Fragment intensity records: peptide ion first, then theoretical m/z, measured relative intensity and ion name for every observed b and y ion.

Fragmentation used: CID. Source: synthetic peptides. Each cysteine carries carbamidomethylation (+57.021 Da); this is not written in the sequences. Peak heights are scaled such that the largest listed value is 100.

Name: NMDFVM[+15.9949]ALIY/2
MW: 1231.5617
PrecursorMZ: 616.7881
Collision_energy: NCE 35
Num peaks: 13
182.08 11 y1
295.17 20 y2
408.25 6 y3
479.29 3 y4
508.19 4 b4
607.25 100 b5
626.32 3 y5
725.39 3 y6
754.29 4 b6
825.33 4 b7
938.41 30 b8
1051.50 41 b9
1118.53 1 y9

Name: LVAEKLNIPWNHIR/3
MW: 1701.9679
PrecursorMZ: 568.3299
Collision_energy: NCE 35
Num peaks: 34
175.12 3 y1
213.16 2 b2
270.16 2 y4++
271.17 1 b5++
284.20 5 b3
288.20 4 y2
327.71 1 b6++
363.20 1 y5++
384.73 7 b7++
411.72 98 y6++
413.24 7 b4
425.26 8 y3
441.28 5 b8++
468.26 26 y7++
489.80 5 b9++
525.29 15 y8++
539.30 26 y4
541.33 25 b5
581.83 34 y9++
582.84 21 b10++
639.86 6 b11++
645.88 3 y10++
654.42 8 b6
708.39 8 b12++
710.40 4 y11++
725.38 15 y5
745.91 6 y12++
764.94 5 b13++
768.46 50 b7
795.45 8 y13++
822.44 100 y6
881.55 28 b8
935.52 7 y7
1049.56 3 y8

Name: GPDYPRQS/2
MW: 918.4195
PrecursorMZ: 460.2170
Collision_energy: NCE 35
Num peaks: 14
155.08 4 b2
270.11 22 b3
325.67 2 y5++
383.18 1 y6++
390.21 4 y3
407.70 12 b7++
431.71 9 y7++
433.17 35 b4
487.26 100 y4
530.22 2 b5
650.33 24 y5
686.33 2 b6
765.35 16 y6
814.38 1 b7

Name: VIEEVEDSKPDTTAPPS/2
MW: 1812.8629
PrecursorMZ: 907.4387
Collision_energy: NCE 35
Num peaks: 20
300.16 43 y3
371.19 2 y4
471.24 2 b4
570.31 3 b5
699.36 4 b6
785.37 30 y8
801.36 2 y15++
806.39 4 b15++
814.38 4 b7
854.92 2 b16++
857.90 2 y16++
1000.49 4 y10
1029.51 26 b9
1115.52 5 y11
1241.59 1 b11
1244.56 7 y12
1342.64 2 b12
1343.63 2 y13
1443.68 4 b13
1514.72 100 b14

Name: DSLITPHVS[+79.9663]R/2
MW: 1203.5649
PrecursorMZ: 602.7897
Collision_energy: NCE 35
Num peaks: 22
175.12 4 y1
316.15 59 b3
342.12 11 y2
382.70 2 b7++
388.68 3 y6++
429.23 61 b4
432.23 2 b8++
441.19 3 y3
445.22 8 y7++
501.76 24 y8++
515.73 7 b9++
530.28 59 b5
545.28 65 y9++
578.24 28 y4
627.33 3 b6
675.30 97 y5
764.39 11 b7
776.35 100 y6
863.46 10 b8
889.43 22 y7
1002.51 1 y8
1030.46 6 b9

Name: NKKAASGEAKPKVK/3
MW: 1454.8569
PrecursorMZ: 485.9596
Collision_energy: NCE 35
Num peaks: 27
147.11 1 y1
243.15 8 b2
246.18 3 y2
257.16 1 b5++
300.22 1 y5++
335.73 20 y6++
371.24 2 b3
393.71 2 b8++
428.77 2 y8++
429.23 4 b9++
442.28 11 b4
471.33 30 y4
472.28 7 y9++
493.27 2 b10++
507.80 6 y10++
513.31 1 b5
543.32 42 y11++
599.42 15 y5
600.35 4 b6
605.85 13 b12++
607.37 100 y12++
655.38 35 b13++
670.46 5 y6
671.41 5 y13++
786.41 10 b8
857.45 5 b9
985.54 1 b10

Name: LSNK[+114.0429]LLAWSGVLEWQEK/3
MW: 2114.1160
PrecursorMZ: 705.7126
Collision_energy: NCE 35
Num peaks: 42
276.16 8 y2
315.17 3 b3
360.17 1 y5++
392.24 2 b6++
404.21 26 y3
416.71 10 y6++
427.76 5 b7++
466.25 4 y7++
494.76 6 y8++
520.80 15 b8++
538.27 18 y9++
557.30 14 b4
564.31 45 b9++
590.29 77 y4
592.82 11 b10++
631.31 50 y10++
642.36 54 b11++
666.83 53 y11++
670.39 27 b5
698.90 2 b12++
719.34 100 y5
723.37 5 y12++
763.42 89 b13++
779.92 8 y13++
783.47 32 b6
832.42 99 y6
854.51 42 b7
856.46 57 b14++
900.99 4 y14++
920.49 23 b15++
931.49 18 y7
958.01 8 y15++
985.01 30 b16++
988.51 46 y8
1001.52 6 y16++
1040.59 19 b8
1075.54 19 y9
1127.62 6 b9
1184.64 6 b10
1261.62 3 y10
1283.71 7 b11
1332.66 1 y11

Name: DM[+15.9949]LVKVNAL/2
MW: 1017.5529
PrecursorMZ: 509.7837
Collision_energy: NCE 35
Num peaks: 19
203.14 12 y2
263.07 51 b2
317.18 7 y3
322.21 1 y6++
351.70 3 b6++
376.15 41 b3
378.75 11 y7++
408.72 1 b7++
416.25 12 y4
444.24 100 b8++
452.27 18 y8++
475.22 61 b4
544.35 55 y5
603.32 1 b5
643.41 55 y6
702.39 15 b6
756.50 70 y7
816.43 23 b7
887.47 42 b8

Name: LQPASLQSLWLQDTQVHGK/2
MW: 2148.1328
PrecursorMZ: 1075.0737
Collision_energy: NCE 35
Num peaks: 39
339.20 1 b3
341.19 3 y3
440.26 7 y4
497.27 8 b5
513.27 4 y9++
568.32 6 y5
606.31 3 y10++
610.36 6 b6
662.85 65 y11++
669.37 25 y6
706.37 4 y12++
738.41 8 b7
770.40 4 y13++
784.39 23 y7
825.45 6 b8
826.94 8 y14++
870.46 11 y15++
905.98 4 y16++
912.45 34 y8
938.53 21 b9
954.50 100 y17++
973.51 7 b17++
1002.02 15 b18++
1018.53 17 y18++
1025.54 42 y9
1124.61 17 b10
1211.62 46 y10
1237.69 10 b11
1324.70 17 y11
1365.75 8 b12
1411.73 21 y12
1480.78 6 b13
1539.79 11 y13
1581.83 3 b14
1652.88 3 y14
1709.89 6 b15
1739.91 4 y15
1808.95 6 b16
1908.00 11 y17

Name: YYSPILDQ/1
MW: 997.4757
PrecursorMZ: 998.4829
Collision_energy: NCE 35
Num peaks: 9
327.13 1 b2
375.19 5 y3
414.17 2 b3
511.22 3 b4
585.32 100 y5
624.30 26 b5
672.36 61 y6
737.39 53 b6
852.41 50 b7

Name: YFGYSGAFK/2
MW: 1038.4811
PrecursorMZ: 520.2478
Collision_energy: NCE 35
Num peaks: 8
311.14 32 b2
368.16 5 b3
422.24 2 y4
438.72 2 y8++
509.27 7 y5
672.34 4 y6
729.36 100 y7
876.43 6 y8

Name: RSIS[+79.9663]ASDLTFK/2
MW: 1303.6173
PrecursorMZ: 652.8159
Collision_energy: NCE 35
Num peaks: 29
244.14 8 b2
294.18 9 y2
298.13 2 b5++
312.17 3 y5++
341.65 5 b6++
355.69 3 y6++
357.22 7 b3
391.21 7 y7++
395.23 6 y3
399.16 3 b7++
455.71 2 b8++
506.23 8 b9++
508.31 48 y4
524.22 9 b4
531.25 6 y9++
574.77 2 y10++
579.76 6 b10++
595.26 100 b5
623.34 17 y5
682.29 1 b6
710.37 4 y6
781.41 16 y7
797.32 16 b7
910.40 7 b8
948.41 10 y8
1011.45 2 b9
1061.49 8 y9
1148.52 1 y10
1158.52 6 b10

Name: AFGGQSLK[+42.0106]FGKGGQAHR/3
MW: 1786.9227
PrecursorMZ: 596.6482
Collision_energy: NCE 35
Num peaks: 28
219.11 5 b2
276.13 3 b3
333.16 1 b4
383.21 2 y3
405.72 3 y8++
416.22 1 b8++
461.21 2 b5
479.25 6 y9++
489.76 1 b9++
511.27 2 y4
518.27 5 b10++
548.25 2 b6
564.31 11 y10++
568.30 8 y5
582.31 4 b11++
620.85 6 y11++
625.32 4 y6
639.34 4 b13++
661.33 1 b7
664.37 20 y12++
703.36 1 b14++
728.39 7 y13++
756.91 14 y14++
785.42 100 y15++
807.41 2 b16++
810.43 1 y8
831.44 1 b8
858.95 2 y16++

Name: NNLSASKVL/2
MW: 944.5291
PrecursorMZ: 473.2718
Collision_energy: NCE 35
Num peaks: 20
223.65 4 y4++
229.09 39 b2
231.17 22 y2
259.17 2 y5++
302.69 87 y6++
342.18 75 b3
358.19 21 b7++
359.27 28 y3
407.72 100 b8++
416.25 77 y8++
429.21 69 b4
446.30 30 y4
500.25 3 b5
517.33 15 y5
587.28 18 b6
604.37 92 y6
715.37 35 b7
717.45 36 y7
814.44 91 b8
831.49 8 y8